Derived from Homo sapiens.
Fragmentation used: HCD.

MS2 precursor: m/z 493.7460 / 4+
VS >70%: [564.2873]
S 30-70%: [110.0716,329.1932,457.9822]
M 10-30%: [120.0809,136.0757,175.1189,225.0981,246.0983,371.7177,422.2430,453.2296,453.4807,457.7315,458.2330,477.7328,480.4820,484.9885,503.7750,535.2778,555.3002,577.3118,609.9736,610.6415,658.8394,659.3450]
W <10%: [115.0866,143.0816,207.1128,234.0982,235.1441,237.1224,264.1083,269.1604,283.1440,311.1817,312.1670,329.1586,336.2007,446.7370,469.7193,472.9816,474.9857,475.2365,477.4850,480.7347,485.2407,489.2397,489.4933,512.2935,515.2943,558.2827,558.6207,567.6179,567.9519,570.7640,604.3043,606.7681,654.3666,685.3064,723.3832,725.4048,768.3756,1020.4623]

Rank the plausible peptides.
GSHSMRYFYTAVSRPGR (prob. 0.99)

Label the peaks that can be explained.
[(564.2873, "y14+++"), (110.0716, "imm. H"), (329.1932, "y3"), (457.9822, "y15++++ 13C"), (136.0757, "imm. Y"), (503.7750, "y9++"), (422.2430, "y8++"), (458.2330, "y15++++ 13C2"), (535.2778, "y13+++"), (457.7315, "y15++++"), (659.3450, "y11++ 13C"), (577.3118, "y10++"), (609.9736, "y15+++"), (555.3002, "y5-NH3"), (120.0809, "imm. F"), (225.0981, "internal SH"), (371.7177, "y7++"), (658.8394, "y11++"), (175.1189, "y1"), (489.4933, "precursor-NH3++++"), (336.2007, "y6++"), (264.1083, "b3-H2O"), (654.3666, "y6-NH3"), (725.4048, "y7-NH3"), (311.1817, "y3-H2O"), (312.1670, "y3-NH3"), (489.2397, "precursor-H2O++++"), (606.7681, "b10-H2O++")]